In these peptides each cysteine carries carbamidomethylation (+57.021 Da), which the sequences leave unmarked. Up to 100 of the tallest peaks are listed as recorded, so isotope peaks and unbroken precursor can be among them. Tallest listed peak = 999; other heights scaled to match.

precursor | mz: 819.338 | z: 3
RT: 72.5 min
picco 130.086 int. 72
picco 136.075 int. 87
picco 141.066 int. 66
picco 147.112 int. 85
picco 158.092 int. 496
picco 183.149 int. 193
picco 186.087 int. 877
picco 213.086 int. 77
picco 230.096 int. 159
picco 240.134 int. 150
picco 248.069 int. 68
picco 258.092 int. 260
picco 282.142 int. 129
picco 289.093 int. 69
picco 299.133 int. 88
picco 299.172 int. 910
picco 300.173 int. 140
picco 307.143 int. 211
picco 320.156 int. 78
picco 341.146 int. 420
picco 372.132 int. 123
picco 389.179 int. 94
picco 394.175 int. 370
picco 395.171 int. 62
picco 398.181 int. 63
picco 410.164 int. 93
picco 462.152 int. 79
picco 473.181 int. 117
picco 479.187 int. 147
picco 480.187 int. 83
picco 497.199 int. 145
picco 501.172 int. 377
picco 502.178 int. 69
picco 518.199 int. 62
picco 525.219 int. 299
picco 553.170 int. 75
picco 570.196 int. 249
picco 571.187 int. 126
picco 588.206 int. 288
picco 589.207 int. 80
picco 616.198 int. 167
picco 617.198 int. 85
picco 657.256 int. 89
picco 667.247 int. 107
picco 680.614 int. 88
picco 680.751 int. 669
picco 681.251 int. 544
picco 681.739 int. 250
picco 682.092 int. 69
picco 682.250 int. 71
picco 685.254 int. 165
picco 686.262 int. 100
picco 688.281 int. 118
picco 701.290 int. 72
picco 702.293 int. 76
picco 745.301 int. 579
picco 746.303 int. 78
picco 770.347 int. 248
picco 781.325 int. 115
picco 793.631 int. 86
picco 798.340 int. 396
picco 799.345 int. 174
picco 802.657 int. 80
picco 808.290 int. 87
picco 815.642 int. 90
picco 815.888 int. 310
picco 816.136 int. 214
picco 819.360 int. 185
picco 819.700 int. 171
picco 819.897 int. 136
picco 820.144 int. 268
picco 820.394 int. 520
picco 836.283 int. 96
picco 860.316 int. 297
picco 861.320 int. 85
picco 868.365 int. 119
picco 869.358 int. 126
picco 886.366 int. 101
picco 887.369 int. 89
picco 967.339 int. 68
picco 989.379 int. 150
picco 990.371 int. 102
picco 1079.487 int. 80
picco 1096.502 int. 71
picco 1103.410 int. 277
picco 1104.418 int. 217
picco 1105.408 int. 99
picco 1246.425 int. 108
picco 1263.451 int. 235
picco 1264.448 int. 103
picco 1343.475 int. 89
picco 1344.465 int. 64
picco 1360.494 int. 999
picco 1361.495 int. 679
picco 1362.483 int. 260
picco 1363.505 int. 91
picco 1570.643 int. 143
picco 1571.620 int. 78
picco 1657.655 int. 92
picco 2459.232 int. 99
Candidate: NAIPDQCSPLPCNEDGYMSCK
Confidence in the match: very strong, 99%
PTMs: only the fixed ones | Formula: C99H154N28O37S4 | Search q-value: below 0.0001 | Protein match: Vitamin K-dependent protein S (PROS1, P07225) | Location: 115-135 | Species: Homo sapiens | Neutral mass: 2454.992 Da | Termini: one end was not made by the enzyme
Peaks accounted for:
147.112 → y1
307.143 → y2
394.175 → y3
525.219 → y4
688.281 → y5
745.301 → y6
860.316 → y7
989.379 → y8
1103.410 → y9
1263.451 → y10
1360.494 → y11
680.751 → y11^2
1570.643 → y13
1657.655 → y14
186.087 → b2
299.172 → b3
886.366 → b8
1096.502 → b10
130.086 → y1-NH3
1246.425 → y10-NH3
1343.475 → y11-NH3
282.142 → b3-NH3
781.325 → b7-H2O
868.365 → b8-H2O
869.358 → b8-NH3
1079.487 → b10-NH3
158.092 → a2
213.086 → PD internal
230.096 → PC-CO internal
248.069 → CS internal
258.092 → PC internal
341.146 → PDQ internal
372.132 → PCN internal
473.181 → QCSP internal
501.172 → PDQC internal
588.206 → PDQCS internal
136.075 → immonium Y
300.173 → b3 iso1
502.178 → PDQC internal iso1
589.207 → PDQCS internal iso1
681.251 → y11^2 iso1
746.303 → y6 iso1
861.320 → y7 iso1
887.369 → b8 iso1
1104.418 → y9 iso1
1264.448 → y10 iso1
1361.495 → y11 iso1

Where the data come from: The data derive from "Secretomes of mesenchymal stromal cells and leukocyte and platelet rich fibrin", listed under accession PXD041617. Species of origin: Homo sapiens. Sample conditions: material: L-PRF conditioned medium; extract: conditioned medium, 3 kDa ultrafiltration. The digest was prepared with trypsin. Spectra from LTQ Orbitrap Elite, fragmentation method HCD.